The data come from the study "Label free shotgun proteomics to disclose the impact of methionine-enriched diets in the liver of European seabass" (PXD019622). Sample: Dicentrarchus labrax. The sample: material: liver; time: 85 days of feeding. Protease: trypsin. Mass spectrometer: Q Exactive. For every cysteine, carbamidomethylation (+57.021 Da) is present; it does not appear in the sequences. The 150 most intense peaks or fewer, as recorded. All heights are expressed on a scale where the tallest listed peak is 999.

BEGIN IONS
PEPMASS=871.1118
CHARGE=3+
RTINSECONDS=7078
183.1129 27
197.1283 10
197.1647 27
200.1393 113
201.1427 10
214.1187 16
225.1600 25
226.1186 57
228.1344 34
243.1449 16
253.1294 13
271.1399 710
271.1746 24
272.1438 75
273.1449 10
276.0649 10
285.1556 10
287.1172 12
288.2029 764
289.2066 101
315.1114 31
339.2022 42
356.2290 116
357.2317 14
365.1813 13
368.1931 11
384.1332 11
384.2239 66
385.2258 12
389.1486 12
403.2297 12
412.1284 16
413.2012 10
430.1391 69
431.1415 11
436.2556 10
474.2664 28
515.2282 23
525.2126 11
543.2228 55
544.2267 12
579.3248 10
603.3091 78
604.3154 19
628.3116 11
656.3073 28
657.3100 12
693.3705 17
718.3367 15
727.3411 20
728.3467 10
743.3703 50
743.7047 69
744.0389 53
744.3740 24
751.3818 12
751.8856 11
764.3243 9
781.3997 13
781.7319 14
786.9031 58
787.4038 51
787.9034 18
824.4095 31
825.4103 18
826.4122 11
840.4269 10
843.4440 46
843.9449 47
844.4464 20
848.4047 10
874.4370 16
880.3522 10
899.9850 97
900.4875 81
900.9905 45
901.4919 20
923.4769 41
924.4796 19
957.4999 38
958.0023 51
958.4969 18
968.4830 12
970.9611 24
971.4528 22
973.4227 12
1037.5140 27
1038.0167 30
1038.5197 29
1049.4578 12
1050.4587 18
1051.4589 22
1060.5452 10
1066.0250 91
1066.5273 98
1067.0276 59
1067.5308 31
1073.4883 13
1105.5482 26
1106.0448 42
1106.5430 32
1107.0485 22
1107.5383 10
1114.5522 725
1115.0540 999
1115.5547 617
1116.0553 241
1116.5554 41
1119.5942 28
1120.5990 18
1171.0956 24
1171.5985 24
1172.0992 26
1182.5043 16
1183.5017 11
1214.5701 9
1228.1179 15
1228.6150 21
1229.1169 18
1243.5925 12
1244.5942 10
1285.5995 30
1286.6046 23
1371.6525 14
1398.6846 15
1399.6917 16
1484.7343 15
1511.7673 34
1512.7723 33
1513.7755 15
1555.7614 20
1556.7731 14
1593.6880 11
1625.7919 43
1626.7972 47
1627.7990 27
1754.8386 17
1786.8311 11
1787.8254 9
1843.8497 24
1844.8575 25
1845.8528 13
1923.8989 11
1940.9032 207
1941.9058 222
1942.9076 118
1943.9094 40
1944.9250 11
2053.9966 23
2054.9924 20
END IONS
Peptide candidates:
#1 GVNLPGCDLIALQAVSERDEADLR | 0.99
Modifications: only the fixed ones; Molecular formula: C109H183N33O39S; Theoretical neutral mass: 2610.3072 Da; Explained intensity: 76%; Bonds covered: 16 of 23; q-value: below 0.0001; Taxon: Dicentrarchus labrax
What each peak is:
y2: 288.20
y3: 403.23
y4: 474.27
y5: 603.31
y6: 718.34
y7: 874.44
y13^2+: 751.38
y14^2+: 786.90
y15^2+: 843.44
y16^2+: 899.99
y17^2+: 957.50
y18^2+: 1037.51
y19^2+: 1066.03
y20^2+: 1114.55
y21^2+: 1171.10
y22^2+: 1228.12
b3: 271.14
b4: 384.22
y2-NH3: 271.17
y9-NH3: 1073.49
y11-NH3: 1243.59
y12-NH3: 1371.65
y13-NH3: 1484.73
y14-NH3: 1555.76
y20-H2O^2+: 1105.55
y20-NH3^2+: 1106.04
b3-H2O: 253.13
a3: 243.14
a4: 356.23
internal-NL-CO: 200.14
internal-VN: 214.12
internal-NL: 228.13
internal-CD: 276.06
internal-PGC: 315.11
internal-CDL: 389.15
internal-PGCD: 430.14
internal-DEAD: 431.14
internal-PGCDL: 543.22
internal-PGCDLI: 656.31
internal-NL-CO isotope: 201.14
b3 isotope: 272.14
b3 2nd isotope: 273.14
y2 isotope: 289.21
a4 isotope: 357.23
b4 isotope: 385.23
internal-PGCDL isotope: 544.23
y5 isotope: 604.32
internal-PGCDLI isotope: 657.31
y13^2+ isotope: 751.89
y14^2+ isotope: 787.40
y14^2+ 2nd isotope: 787.90
y15^2+ isotope: 843.94
y15^2+ 2nd isotope: 844.45
y16^2+ isotope: 900.49
y16^2+ 2nd isotope: 900.99
y16^2+ 3rd isotope: 901.49
y17^2+ isotope: 958.00
y17^2+ 2nd isotope: 958.50
y18^2+ isotope: 1038.02
y18^2+ 2nd isotope: 1038.52
y19^2+ isotope: 1066.53
y19^2+ 2nd isotope: 1067.03
y19^2+ 3rd isotope: 1067.53
y20-NH3^2+ isotope: 1106.54
y20-NH3^2+ 2nd isotope: 1107.05
y20^2+ isotope: 1115.05
y20^2+ 2nd isotope: 1115.55
y20^2+ 3rd isotope: 1116.06
y21^2+ isotope: 1171.60
y21^2+ 2nd isotope: 1172.10
y22^2+ isotope: 1228.62
y22^2+ 2nd isotope: 1229.12
y11-NH3 isotope: 1244.59
y14-NH3 isotope: 1556.77